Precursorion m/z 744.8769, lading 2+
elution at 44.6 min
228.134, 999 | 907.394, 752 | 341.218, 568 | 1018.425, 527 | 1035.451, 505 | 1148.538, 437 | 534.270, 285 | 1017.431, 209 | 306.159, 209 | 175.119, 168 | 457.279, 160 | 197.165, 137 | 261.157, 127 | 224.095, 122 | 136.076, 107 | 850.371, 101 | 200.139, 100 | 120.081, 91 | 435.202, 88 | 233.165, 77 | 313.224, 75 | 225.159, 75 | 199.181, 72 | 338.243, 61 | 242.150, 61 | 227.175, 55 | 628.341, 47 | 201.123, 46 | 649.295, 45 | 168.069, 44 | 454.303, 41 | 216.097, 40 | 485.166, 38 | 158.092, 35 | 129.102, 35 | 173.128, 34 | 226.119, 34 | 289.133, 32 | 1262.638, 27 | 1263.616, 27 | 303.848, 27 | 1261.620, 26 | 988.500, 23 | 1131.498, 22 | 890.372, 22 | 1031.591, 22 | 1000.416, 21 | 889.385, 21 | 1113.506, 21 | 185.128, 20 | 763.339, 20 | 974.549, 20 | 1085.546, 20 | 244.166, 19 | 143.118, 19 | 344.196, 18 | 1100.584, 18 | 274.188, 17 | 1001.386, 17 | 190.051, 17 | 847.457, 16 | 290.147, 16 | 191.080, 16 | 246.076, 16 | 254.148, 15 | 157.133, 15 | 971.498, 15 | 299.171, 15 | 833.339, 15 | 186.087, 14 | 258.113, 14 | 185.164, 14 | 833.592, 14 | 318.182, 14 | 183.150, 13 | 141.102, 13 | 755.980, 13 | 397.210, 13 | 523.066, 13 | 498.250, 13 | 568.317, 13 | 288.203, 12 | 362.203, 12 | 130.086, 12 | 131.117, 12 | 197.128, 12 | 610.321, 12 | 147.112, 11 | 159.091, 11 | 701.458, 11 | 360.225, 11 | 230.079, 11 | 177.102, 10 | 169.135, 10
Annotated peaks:
mz,ion
228.134,b2
907.394,y8
341.218,b3
1018.425,y9-NH3
1035.451,y9
1148.538,y10
534.270,y4
306.159,y2
175.119,y1
850.371,y7
200.139,a2
435.202,y3
313.224,a3
199.181,int LL-CO
242.150,int IQ
227.175,int LL
649.295,y5
454.303,b4
158.092,y1-NH3
289.133,y2-NH3
1261.620,y11
890.372,y8-NH3
889.385,y8-H2O
763.339,y6
299.171,int IQG
833.339,y7-NH3
186.087,int QG
230.079,int ND
Ranked matches:
  [+43.0058]-ALLIQGSNDVEMR 90%
PTMs: carbamylation on the N-terminus
Matched intensity: 70%
Backbone bonds with an ion: 11 of 12
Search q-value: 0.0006
Precursor neutral mass: 1487.739 Da
Order taken from the database: A1-L2

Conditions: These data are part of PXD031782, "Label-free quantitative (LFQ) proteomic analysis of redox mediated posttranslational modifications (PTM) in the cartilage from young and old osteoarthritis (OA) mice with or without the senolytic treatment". Taxon: Mus musculus. Recorded for this sample: strain: C57BL/6; material: knee joint cartilage; health: osteoarthritis (anterior cruciate ligament transection). The protein sample was treated with trypsin for digestion. Instrument of acquisition: Q Exactive HF.